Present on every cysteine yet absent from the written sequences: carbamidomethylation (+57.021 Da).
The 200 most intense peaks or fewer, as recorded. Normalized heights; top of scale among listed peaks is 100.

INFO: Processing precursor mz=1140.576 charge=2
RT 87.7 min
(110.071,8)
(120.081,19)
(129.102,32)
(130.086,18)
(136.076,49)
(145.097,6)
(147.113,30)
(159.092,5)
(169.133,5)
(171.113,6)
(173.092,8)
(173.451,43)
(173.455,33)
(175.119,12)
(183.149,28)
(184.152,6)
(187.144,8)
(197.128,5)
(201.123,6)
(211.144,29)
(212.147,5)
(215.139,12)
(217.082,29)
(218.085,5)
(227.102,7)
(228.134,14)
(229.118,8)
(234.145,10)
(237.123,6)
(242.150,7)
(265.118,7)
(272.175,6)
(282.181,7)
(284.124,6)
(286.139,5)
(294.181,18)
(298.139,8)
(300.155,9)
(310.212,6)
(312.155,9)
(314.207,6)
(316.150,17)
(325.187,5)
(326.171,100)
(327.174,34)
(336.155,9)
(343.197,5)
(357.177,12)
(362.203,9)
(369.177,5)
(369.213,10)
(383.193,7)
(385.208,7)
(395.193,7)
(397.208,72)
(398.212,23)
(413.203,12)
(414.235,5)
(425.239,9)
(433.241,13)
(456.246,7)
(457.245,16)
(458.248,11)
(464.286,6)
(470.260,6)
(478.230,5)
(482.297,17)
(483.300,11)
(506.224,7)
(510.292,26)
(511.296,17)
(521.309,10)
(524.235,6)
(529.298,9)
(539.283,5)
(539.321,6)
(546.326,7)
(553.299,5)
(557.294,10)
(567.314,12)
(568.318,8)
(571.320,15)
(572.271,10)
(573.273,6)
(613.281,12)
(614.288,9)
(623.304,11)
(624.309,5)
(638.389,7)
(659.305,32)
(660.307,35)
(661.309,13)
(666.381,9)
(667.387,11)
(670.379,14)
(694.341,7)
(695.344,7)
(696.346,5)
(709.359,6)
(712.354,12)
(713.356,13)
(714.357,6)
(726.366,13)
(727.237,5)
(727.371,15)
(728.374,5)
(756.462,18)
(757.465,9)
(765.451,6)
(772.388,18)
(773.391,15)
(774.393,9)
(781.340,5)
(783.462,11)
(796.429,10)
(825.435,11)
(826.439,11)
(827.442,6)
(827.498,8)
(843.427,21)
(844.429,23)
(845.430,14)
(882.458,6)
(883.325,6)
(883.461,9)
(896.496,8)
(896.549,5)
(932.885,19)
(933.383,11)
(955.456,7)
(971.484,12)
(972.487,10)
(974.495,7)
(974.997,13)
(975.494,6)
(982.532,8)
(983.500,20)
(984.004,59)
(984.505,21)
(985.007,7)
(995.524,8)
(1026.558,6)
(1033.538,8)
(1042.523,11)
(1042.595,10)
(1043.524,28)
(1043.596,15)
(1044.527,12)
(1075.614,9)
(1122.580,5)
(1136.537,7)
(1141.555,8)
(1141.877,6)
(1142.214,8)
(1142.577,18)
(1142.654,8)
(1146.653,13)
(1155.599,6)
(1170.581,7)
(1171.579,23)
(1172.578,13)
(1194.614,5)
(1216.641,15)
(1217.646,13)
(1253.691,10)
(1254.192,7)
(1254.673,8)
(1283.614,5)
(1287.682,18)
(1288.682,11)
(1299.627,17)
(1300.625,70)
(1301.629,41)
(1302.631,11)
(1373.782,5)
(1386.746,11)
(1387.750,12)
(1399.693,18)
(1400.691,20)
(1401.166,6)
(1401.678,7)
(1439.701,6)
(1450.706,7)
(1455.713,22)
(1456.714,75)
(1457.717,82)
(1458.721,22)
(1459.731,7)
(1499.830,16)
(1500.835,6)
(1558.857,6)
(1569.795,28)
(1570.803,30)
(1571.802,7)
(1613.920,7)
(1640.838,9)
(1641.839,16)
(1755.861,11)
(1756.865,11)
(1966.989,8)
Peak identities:
y1+	147.11
y2+	294.18
y3+	457.25
y4+	572.27
y5+	659.31
y6+	772.39
y7+	843.43
y8+	971.48
y9+	1042.52
y10+	1170.58
y11+	1299.63
y13+	1455.71
b2+	217.08
b3+	316.15
b4+	413.20
b7+	712.35
b8+	825.44
b9+	882.46
y1-H2O+	129.10
y1-NH3+	130.09
y18-NH3++	974.50
b3-H2O+	298.14
b4-H2O+	395.19
b6-H2O+	623.30
b7-H2O+	694.34
a4+	385.21
internal ALG	242.15
internal GVE	286.14
internal LDA	300.16
internal VPL	310.21
internal DVP	312.16
internal PLD	326.17
internal VEQ	357.18
internal PLDA	397.21
internal DVPL	425.24
internal PLDAL	510.29
internal PLDALG	567.31
Imm-F	120.08
Imm-Y	136.08
b2+ 13C	218.09
internal PLD 13C	327.17
internal PLDA 13C	398.21
internal PLDAL 13C	511.30
internal PLDALG 13C	568.32
y4+ 13C	573.27
b6-H2O+ 13C	624.31
y6+ 13C	773.39
y6+ 13C2	774.39
b8+ 13C	826.44
b8+ 13C2	827.44
y7+ 13C	844.43
y7+ 13C2	845.43
y8+ 13C	972.49
y18-NH3++ 13C	975.00
y18-NH3++ 13C2	975.49
Top hit: TDVPLDALGVEQAQALSDYFK
Confidence: firm
Mods: none; Monoisotopic mass: 2279.1321 Da; Cleavages seen: 17 of 20; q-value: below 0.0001; Source protein: Alpha-ribazole-5'-phosphate phosphatase (SMUL_2092, A0AA86E322); Organism: Sulfurospirillum multivorans; Order not fixed by the main ion series: T1-D2, L5-A7

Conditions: Organisms in this study: Sulfurospirillum multivorans and Sulfurospirillum cavolei NBRC 109482. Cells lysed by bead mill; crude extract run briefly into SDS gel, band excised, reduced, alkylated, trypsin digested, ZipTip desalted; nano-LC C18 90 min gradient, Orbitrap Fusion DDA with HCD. Conditions of this sample: material: cells; extract: crude extract, short SDS gel cleanup. Digestion enzyme: trypsin. For these measurements the instrument was Orbitrap Fusion and fragmentation was done by HCD.